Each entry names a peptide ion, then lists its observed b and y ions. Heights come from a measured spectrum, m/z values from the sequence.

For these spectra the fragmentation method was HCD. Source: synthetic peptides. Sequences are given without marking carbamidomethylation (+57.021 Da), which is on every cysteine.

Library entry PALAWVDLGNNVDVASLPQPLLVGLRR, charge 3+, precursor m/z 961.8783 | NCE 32
169.10 81 b2
175.12 39 y1
282.18 91 b3
353.22 54 b4
462.31 10 y8 2+
539.30 30 b5
574.87 12 y10 2+
638.37 19 b6
753.39 8 b7
759.98 55 y14 2+
981.07 15 y18 2+
1009.58 66 y19 2+
1066.12 73 y20 2+
1123.63 100 y21 2+
1173.17 82 y22 2+
1266.21 76 y23 2+
1301.73 72 y24 2+
1358.27 23 y25 2+
1393.79 10 y26 2+

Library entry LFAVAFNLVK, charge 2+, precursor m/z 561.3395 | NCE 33
147.11 5 y1
246.18 6 y2
261.16 65 b2
332.20 34 b3
359.27 6 y3
395.74 1 y7 2+
431.26 2 y8 2+
431.27 2 b4
473.31 9 y4
502.30 1 b5
620.38 20 y5
691.41 53 y6
763.41 2 b7
790.48 38 y7
861.52 100 y8
876.50 1 b8
1008.59 17 y9

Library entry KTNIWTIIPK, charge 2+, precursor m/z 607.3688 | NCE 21
147.11 3 y1
230.15 4 b2
244.17 100 y2
344.19 1 b3
357.25 6 y3
457.28 7 b4
470.33 2 y4
485.79 1 b8 2+
534.32 1 b9 2+
571.38 4 y5
643.36 4 b5
744.40 2 b6
757.46 10 y6
857.49 9 b7
870.54 2 y7
970.57 65 b8
984.59 7 y8
1067.62 1 b9
1085.64 24 y9

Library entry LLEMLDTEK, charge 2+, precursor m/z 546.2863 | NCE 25
147.11 6 y1
227.18 49 b2
276.16 2 y2
303.16 1 y5 2+
356.22 10 b3
377.20 5 y3
433.20 2 y7 2+
487.26 1 b4
489.74 4 y8 2+
492.23 7 y4
605.31 12 y5
715.37 3 b6
736.35 23 y6
865.40 100 y7
978.48 17 y8

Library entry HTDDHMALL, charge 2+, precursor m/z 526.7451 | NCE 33
132.10 13 y1
239.11 7 b2
245.19 15 y2
303.62 73 b5 2+
369.14 78 b6 2+
404.66 100 b7 2+
461.20 4 b8 2+
469.17 14 b4
606.23 61 b5
737.27 9 b6
808.30 14 b7
915.42 5 y8

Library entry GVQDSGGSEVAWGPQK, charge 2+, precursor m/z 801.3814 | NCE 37
147.11 5 y1
157.10 19 b2
275.17 5 y2
285.16 9 b3
372.22 48 y3
429.25 100 y4
544.24 1 b6
615.32 44 y5
686.36 38 y6
785.43 13 y7
914.47 6 y8
1001.51 5 y9
1058.53 7 y10
1115.55 11 y11
1202.58 10 y12
1317.61 8 y13

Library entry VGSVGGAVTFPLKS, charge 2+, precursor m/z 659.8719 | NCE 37
106.05 1 y1
157.10 44 b2
234.14 50 y2
244.13 51 b3
343.20 1 b4
347.23 7 y3
400.22 1 b5
444.28 100 y4
528.28 3 b7
591.35 19 y5
627.35 1 b8
692.40 13 y6
728.39 1 b9
791.47 7 y7
862.50 3 y8
875.46 1 b10
919.52 8 y9
976.55 33 y10
1075.61 4 y11
1162.65 2 y12
1219.67 5 y13

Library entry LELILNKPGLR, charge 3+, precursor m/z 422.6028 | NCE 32
175.12 13 y1
221.64 4 y4 2+
243.13 66 b2
285.69 5 y5 2+
288.20 2 y2
342.71 13 y6 2+
345.22 7 y3
356.22 14 b3
399.25 28 y7 2+
442.28 100 y4
455.80 19 y8 2+
469.30 2 b4
512.34 13 y9 2+
570.37 24 y5
576.86 8 y10 2+
684.42 56 y6
797.50 70 y7
910.58 11 y8

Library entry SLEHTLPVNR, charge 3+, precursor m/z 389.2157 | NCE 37
175.12 42 y1
201.12 8 b2
234.12 1 b4 2+
243.15 13 y4 2+
289.16 27 y2
330.17 1 b3
388.23 39 y3
418.74 1 y7 2+
467.22 8 b4
485.28 100 y4
568.27 8 b5
598.37 13 y5
699.41 24 y6
836.47 1 y7

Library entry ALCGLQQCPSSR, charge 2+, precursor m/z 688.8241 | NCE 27
175.12 6 y1
185.13 17 b2
262.15 5 y2
345.16 25 b3
349.18 5 y3
402.18 29 b4
446.24 76 y4
515.26 17 b5
596.76 100 y10 2+
606.27 60 y5
643.32 11 b6
653.31 10 y11 2+
734.33 64 y6
771.38 10 b7
862.38 86 y7
931.41 10 b8
975.47 15 y8
1032.49 72 y9
1192.52 34 y10